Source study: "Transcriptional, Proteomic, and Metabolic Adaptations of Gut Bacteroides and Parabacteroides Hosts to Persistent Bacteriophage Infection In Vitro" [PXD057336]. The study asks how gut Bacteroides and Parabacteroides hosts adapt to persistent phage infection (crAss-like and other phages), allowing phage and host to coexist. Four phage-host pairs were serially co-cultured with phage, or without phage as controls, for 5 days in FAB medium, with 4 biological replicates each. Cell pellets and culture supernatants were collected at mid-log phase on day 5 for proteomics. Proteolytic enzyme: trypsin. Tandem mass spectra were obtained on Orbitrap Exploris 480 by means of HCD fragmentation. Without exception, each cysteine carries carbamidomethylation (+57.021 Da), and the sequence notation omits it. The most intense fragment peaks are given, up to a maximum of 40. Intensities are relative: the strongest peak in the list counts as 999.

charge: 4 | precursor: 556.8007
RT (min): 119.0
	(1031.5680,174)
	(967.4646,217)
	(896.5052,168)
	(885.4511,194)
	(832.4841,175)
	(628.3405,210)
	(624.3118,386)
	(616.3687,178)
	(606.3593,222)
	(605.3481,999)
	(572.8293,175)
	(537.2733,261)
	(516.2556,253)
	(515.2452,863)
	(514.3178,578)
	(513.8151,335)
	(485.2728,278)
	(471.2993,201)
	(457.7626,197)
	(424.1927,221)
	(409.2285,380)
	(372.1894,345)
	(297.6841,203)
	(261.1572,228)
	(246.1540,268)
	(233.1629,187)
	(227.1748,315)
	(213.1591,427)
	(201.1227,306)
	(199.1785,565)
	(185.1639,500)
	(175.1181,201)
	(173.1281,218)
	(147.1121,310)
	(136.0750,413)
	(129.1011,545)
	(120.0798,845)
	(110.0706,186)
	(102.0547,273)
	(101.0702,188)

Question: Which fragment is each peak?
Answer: y1 175.1181; y3 409.2285; y5 605.3481; y7 832.4841; y9 1031.5680; y10++ 572.8293; b5 424.1927; b6 537.2733; b7 624.3118; Q immonium 101.0702; H immonium 110.0706

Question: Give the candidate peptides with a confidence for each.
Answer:
1) HTGAGLSLDDIIAQNLPVPHR, 0.99

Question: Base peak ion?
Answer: The signal at m/z 605.3481 is annotated y5: the last 5 residues (PVPHR), charge 1+.

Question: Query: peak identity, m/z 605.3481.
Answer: Identity of m/z 605.3481: y5 - the last 5 residues (PVPHR), charge 1+.